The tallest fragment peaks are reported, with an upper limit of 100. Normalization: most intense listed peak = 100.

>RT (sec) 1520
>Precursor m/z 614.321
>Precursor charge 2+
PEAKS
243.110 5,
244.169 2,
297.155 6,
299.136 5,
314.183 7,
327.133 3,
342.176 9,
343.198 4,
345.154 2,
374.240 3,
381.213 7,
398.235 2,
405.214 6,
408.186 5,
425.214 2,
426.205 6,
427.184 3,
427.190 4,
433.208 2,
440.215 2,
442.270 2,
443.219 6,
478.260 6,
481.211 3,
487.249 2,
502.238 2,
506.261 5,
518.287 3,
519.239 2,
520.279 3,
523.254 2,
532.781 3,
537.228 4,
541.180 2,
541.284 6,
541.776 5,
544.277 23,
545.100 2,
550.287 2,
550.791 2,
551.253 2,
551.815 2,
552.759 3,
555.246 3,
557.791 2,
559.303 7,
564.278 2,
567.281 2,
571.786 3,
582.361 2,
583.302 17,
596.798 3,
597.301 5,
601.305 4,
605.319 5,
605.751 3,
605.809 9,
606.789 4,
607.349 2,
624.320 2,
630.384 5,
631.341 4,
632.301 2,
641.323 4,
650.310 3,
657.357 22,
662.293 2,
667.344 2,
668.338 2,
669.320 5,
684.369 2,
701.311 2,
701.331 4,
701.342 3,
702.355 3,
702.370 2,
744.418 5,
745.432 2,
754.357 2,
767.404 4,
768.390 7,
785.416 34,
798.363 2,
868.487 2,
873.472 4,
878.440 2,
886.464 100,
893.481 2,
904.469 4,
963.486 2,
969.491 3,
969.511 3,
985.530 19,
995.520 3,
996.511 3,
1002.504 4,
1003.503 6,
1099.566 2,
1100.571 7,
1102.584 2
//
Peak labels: 243.110 b3+; 299.136 int(YY-CO); 314.183 a4+; 327.133 int(YY); 342.176 b4+; 343.198 int(TQL); 381.213 y3+; 405.214 int(QLY); 425.214 b5-H2O+; 426.205 b5-NH3+; 440.215 int(LYY); 443.219 b5+; 506.261 int(TQLY); 541.284 y9-H2O++; 541.776 y9-NH3++; 544.277 y4+; 550.287 y9++; 550.791 y9++ 13C; 605.319 prec-H2O++; 605.809 prec-NH3++; 657.357 y5+; 667.344 b7-NH3+; 684.369 b7+; 768.390 y6-NH3+; 785.416 y6+; 886.464 y7+; 985.530 y8+; 1099.566 y9+
Sequence: GANVTQLYYAK
ID confidence: very strong
Other possibilities: none
Matched intensity: 56% | Bond coverage: 7 of 10 | Precursor neutral mass: 1226.627 Da | Residues whose order the peaks leave open: G1-A2, Y9-K11

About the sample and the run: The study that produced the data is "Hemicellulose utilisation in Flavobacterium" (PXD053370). This sample is of Flavobacterium sp. F52 origin. Sample conditions: material: whole cells; medium: minimal A medium with glucose. Proteins were cut into peptides with trypsin. Data acquired on Orbitrap Fusion.